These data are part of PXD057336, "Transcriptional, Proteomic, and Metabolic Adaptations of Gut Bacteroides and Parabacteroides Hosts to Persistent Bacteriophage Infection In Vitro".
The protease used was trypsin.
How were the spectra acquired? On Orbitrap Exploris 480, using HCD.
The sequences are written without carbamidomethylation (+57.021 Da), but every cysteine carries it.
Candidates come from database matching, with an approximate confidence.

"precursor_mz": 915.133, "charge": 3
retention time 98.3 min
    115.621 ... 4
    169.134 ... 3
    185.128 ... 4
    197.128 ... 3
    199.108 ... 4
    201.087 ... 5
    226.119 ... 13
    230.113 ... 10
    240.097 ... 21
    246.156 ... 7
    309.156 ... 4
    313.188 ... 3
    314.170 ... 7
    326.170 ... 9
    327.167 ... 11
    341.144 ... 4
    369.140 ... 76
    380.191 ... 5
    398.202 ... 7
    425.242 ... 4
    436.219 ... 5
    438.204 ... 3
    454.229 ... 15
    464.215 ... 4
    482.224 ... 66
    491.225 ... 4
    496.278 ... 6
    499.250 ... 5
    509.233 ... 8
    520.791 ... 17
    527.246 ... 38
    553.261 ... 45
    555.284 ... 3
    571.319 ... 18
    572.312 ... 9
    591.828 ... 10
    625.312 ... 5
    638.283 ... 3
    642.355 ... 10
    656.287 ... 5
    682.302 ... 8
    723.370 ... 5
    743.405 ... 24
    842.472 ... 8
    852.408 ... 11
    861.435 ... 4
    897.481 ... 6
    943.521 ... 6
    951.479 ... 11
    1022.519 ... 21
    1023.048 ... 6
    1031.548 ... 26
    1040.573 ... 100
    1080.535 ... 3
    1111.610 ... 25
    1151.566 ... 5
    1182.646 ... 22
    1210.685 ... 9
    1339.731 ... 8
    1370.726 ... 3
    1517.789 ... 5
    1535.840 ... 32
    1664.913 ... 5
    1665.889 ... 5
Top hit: [Gln->pyro-Glu]-QQELAEPQTAEPVEVAPTVTAPVEAR, 99%
Mods: cyclisation to pyroglutamate on the N-terminus; Monoisotopic mass: 2742.3712 Da; Bond coverage: 16 of 25; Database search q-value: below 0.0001; Taxon: Bacteroides intestinalis; Measured neutral mass: 2742.377 Da; Residues whose order the peaks leave open: Q1-Q2, P7-E11, P12-V13, P22-E24, A25-R26
Interpreted peaks: 1040.573 is y10; 369.140 is b3; 482.224 is b4; 553.261 is b5; 527.246 is internal PQTAE; 1535.840 is y15; 1031.548 is y20++; 1111.610 is y11; 743.405 is y7; 240.097 is b2; 571.319 is y5; 520.791 is y10++; 454.229 is a4; 226.119 is internal PQ; 327.167 is internal PQT; 642.355 is y6; 230.113 is internal QT; 326.170 is internal EPV; 1210.685 is y12; 682.302 is b6; 842.472 is y8; 1339.731 is y13; 398.202 is internal PQTA; 314.170 is internal ELA; 246.156 is y2; 496.278 is internal PVEVA; 943.521 is y9; 201.087 is internal AE; 341.144 is a3; 425.242 is internal PVEV; 185.128 is internal LA; 464.215 is b4-H2O; 199.108 is internal PT; 309.156 is internal PQT-H2O; 169.134 is internal PV-CO; 197.128 is internal PV